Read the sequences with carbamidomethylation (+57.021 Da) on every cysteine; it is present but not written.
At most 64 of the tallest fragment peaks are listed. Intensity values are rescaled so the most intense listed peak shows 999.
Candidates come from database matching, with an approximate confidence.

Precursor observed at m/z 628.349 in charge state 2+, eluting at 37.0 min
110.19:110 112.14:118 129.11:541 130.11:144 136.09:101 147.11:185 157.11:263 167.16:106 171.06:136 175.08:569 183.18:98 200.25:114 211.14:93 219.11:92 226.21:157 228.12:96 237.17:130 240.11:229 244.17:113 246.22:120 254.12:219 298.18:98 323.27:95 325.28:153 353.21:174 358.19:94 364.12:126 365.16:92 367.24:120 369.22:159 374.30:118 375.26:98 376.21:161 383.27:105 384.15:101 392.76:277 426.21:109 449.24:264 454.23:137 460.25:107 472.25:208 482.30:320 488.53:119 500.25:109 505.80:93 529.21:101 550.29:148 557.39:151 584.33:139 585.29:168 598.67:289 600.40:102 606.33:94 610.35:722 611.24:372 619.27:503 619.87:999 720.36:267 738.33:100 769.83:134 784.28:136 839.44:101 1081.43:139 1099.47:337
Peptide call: RPYTHELIAR
Assignment confidence: 0.99
Modifications: none
Elemental formula: C56H90N18O15
Calculated monoisotopic mass: 1254.6833 Da
Explained intensity: 38%
Cleavages seen: 7 of 9
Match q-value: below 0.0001
Residues whose order the peaks leave open: H5-E6
Fragment ions: 110.19 H immonium | 129.11 a1 | 136.09 Y immonium | 157.11 y1-H2O | 175.08 y1 | 226.21 a2 | 228.12 y2-H2O | 237.17 b2-NH3 | 246.22 y2 | 254.12 b2 | 454.23 y4-H2O | 472.25 y4 | 500.25 b4-H2O | 550.29 y9^2+ | 584.33 y5-NH3 | 619.27 precursor-H2O^2+ | 720.36 y6-H2O | 738.33 y6 | 784.28 b6 | 839.44 y7 | 1081.43 b9 | 1099.47 y9

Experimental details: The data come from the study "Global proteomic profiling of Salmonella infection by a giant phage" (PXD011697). Sample species: Salmonella phage SPN3US. Sample conditions: material: cells; medium: M9CA medium with glucose. enzyme=trypsin. The data come from Orbitrap Fusion Lumos. Low-resolution MS/MS; allow 0.5 m/z on fragment masses.